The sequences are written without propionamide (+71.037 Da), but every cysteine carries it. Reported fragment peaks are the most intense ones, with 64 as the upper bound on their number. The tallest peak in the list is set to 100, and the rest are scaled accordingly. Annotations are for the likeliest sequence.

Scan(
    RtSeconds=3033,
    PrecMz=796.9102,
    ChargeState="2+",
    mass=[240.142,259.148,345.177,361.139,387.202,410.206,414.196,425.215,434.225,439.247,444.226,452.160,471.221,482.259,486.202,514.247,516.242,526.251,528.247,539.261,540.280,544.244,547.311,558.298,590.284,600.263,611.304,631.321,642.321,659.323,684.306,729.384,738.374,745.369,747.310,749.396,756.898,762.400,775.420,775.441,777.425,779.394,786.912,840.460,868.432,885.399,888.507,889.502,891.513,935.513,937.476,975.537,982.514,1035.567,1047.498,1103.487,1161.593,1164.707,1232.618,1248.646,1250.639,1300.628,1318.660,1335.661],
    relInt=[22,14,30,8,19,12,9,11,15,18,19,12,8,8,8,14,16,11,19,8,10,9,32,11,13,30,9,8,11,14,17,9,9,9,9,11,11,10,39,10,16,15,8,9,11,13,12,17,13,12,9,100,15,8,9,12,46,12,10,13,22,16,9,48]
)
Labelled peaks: 434.225 is y4, 547.311 is y5 +L, 775.420 is y7 +EV, 888.507 is y8 +I, 975.537 is y9 +S, 1161.593 is y11 +GE, 1248.646 is y12 +S, 1335.661 is y13 +S, 345.177 is b4, 659.323 is y13-H2O++, 414.196 is b5-H2O, 471.221 is b6-H2O, 600.263 is b7-H2O
Assignment: GSISSGESIEVLGTEK
Reliability: secure, 99%
Elemental formula: C66H113N17O28
Monoisotopic mass: 1591.7941 Da
Precursor mass error: +7.4 ppm
Matched intensity: 39%
Bond coverage: 8 of 15
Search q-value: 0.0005
Measured neutral mass: 1591.806 Da

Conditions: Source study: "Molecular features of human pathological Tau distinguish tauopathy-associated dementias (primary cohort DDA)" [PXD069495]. Sample: Homo sapiens. Conditions of this sample: material: cerebral cortex; clinical group: chronic traumatic encephalopathy; extract: sarkosyl-insoluble fraction. Proteolysis was carried out with trypsin. Run on timsTOF Pro.